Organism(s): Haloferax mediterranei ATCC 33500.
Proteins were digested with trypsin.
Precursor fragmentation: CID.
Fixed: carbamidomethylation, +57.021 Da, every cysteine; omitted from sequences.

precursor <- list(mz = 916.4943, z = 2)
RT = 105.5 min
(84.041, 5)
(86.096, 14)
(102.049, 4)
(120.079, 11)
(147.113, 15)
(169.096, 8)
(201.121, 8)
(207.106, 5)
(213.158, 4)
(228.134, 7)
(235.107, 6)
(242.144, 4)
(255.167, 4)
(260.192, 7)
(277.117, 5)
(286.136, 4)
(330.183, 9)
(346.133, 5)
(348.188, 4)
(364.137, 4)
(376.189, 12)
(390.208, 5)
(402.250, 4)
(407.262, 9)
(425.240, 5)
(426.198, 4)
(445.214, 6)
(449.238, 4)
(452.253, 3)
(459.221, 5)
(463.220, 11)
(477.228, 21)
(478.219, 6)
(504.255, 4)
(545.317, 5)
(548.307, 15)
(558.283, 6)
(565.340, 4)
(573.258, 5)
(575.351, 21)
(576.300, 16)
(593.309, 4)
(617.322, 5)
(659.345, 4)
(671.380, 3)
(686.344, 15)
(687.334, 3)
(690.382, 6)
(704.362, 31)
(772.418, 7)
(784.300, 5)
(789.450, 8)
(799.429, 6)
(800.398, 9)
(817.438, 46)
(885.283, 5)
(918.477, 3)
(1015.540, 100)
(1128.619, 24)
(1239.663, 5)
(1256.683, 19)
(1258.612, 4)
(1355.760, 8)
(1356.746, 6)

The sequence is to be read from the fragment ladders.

The 2+ precursor at m/z 916.4943 corresponds to a neutral mass of 1830.974 Da.

y series, read from the C-terminus, beginning at water plus a proton (19.018):
y1 147.113: +128.095 = K
y2 260.192: +113.079 = L/I
y3 407.262: +147.070 = F
y5 575.351: +168.089 = a gap, perhaps A + P
y6 690.382: +115.031 = D
y7 789.450: +99.068 = V
y8 918.477: +129.027 = E
y9 1015.540: +97.063 = P
y10 1128.619: +113.079 = L/I
y11 1256.683: +128.064 = Q
y12 1355.760: +99.077 = V
Delta (MH+ - last y): 476.22 = a stretch of undetermined residues

Start at 1.007 (a proton) and follow the b series from the N-terminus:
b2 201.121: +200.114 = a gap, perhaps L/I + S, or T + V
b3 348.188: +147.067 = F
b4 477.228: +129.040 = E
b5 576.300: +99.072 = V
b6 704.362: +128.062 = Q
b7 817.438: +113.076 = L/I

Reading, N- to C-terminus: {200.114}FEVQLPEVD{168.089}FLK (unresolved stretches are given as masses). I and L are not distinguished.

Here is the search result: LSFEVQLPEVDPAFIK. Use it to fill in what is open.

LS accounts for the 200.114 gap (calc. 200.116).
PA accounts for the 168.089 gap (calc. 168.090).
Total: 1830.977 Da calculated, 1830.974 Da from the precursor.

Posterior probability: 99%
Fragment annotation:
m/z 1015.540: y_9
m/z 817.438: b_7
m/z 704.362: b_6
m/z 1128.619: y_10
m/z 477.228: b_4
m/z 575.351: y_5
m/z 1256.683: y_11
m/z 576.300: b_5
m/z 147.113: y_1
m/z 686.344: b_6-18
m/z 548.307: a_5
m/z 86.096: imm. L/I
m/z 120.079: imm. F
m/z 407.262: y_3
m/z 800.398: b_7-17
m/z 330.183: b_3-18
m/z 789.450: y_7
m/z 201.121: b_2
m/z 169.096: PA internal
m/z 1355.760: y_12
m/z 228.134: VQ internal
m/z 772.418: y_7-17
m/z 260.192: y_2
m/z 690.382: y_6
m/z 235.107: SF internal
m/z 558.283: b_5-18
m/z 799.429: b_7-18
m/z 459.221: b_4-18
m/z 277.117: FE internal
m/z 1239.663: y_11-17
m/z 449.238: a_4
m/z 348.188: b_3
m/z 687.334: b_6-17
m/z 918.477: y_8